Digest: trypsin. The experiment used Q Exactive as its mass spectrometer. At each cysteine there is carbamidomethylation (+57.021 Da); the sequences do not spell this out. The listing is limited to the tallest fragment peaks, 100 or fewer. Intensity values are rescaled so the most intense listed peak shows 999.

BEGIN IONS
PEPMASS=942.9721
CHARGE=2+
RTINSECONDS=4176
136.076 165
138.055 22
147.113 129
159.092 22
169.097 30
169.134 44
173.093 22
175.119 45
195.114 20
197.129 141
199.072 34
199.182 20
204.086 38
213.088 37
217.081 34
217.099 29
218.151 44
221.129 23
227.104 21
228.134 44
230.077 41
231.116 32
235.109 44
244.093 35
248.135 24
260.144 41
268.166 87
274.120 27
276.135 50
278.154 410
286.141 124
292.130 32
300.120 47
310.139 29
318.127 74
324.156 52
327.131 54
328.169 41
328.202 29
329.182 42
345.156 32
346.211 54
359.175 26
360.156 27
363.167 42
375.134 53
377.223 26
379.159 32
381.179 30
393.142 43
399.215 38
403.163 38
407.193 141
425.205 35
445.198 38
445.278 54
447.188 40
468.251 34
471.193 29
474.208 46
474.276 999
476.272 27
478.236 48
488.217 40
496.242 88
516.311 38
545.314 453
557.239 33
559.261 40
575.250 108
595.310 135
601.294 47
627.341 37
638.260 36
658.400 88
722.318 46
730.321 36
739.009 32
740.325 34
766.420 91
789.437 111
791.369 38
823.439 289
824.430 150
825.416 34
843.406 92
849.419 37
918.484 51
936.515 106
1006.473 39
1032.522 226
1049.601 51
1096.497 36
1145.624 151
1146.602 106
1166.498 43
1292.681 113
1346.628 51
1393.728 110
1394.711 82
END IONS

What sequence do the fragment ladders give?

A precursor at m/z 942.9721 with charge 2+ means a neutral mass of 1883.930 Da.

Stepping through the y ions from the C-terminus, beginning from water plus a proton (19.018):
y1 147.113: +128.095 = K
y2 278.154: +131.041 = M
y3 377.223: +99.069 = V
y4 474.276: +97.053 = P
y5 545.314: +71.038 = A
y6 658.400: +113.086 = L/I
y7 789.437: +131.037 = M
y8 918.484: +129.047 = E
y9 1032.522: +114.038 = N
y11 1292.681: +260.159 = a mass that would fit F + L/I
y12 1393.728: +101.047 = T
Gap from the last y ion to MH+: 491.21 = an unresolved gap

Here is the b series, read from the N-terminus and starting from a proton (1.007):
b? 276.135: +275.128 = a mass that would fit F + Q, or K + M(+15.99)
b? 363.167: +87.032 = S
b? 740.325: +377.158 = an unresolved gap
b? 1096.497: +356.172 = an unresolved gap

Between the cleavages of b 363.167 and y 1393.728, by the precursor mass: 129.05 = E
Between the cleavages of b 740.325 and y 1292.681, by the precursor mass: 147.06 = F
Between the cleavages of b 740.325 and y 1032.522, by the precursor mass: 113.10 = L/I

Result: [gap 275.128]SETFLNEMLAPVMK, incomplete where a mass is shown. Leu and Ile weigh the same, so both are written L.

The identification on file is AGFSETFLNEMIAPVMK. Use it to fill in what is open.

275.128: AGF, 275.127 by calculation
Total: 1883.916 Da calculated, 1883.930 Da from the precursor.

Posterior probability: 0.99
Fragment ions: 474.276 [y4], 545.314 [y5], 278.154 [y2], 1032.522 [y9], 197.129 [internal PV], 147.113 [y1], 1292.681 [y11], 789.437 [y7], 1393.728 [y12], 575.250 [b6-H2O], 658.400 [y6], 268.166 [internal APV], 375.134 [internal NEM], 918.484 [y8], 276.135 [b3], 722.318 [b7-H2O], 228.134 [internal LN], 169.134 [internal PV-CO], 235.109 [internal FS], 363.167 [b4], 260.144 [y2-H2O], 328.169 [internal PVM], 488.217 [internal LNEM], 1096.497 [b10], 244.093 [internal NE], 199.072 [internal SE-H2O], 217.081 [internal SE], 740.325 [b7], 231.116 [internal VM], 345.156 [b4-H2O], 292.130 [internal GFS], 169.097 [internal AP], 217.099 [internal FS-H2O], 274.120 [internal GFS-H2O], 377.223 [y3]